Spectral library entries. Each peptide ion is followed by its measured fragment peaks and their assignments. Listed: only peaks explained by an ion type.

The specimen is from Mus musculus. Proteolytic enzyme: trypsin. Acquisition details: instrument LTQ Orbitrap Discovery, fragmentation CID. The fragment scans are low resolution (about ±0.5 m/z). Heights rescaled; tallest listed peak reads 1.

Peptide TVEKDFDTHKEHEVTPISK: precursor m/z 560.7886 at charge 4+
444.26:0.20[y4] 469.46:1.00[y12+++]
573.32:0.13[b5] 584.71:0.38[y10++]
652.91:0.19[y11++] 681.05:0.84[y17+++]
703.48:0.09[y12++] 734.50:0.31[b12++]
773.25:0.15[y7] 834.42:0.24[y14++]
835.29:0.40[b7] 836.28:0.15[b7 isotope]
899.14:0.11[b15++]
ID confidence: 0.99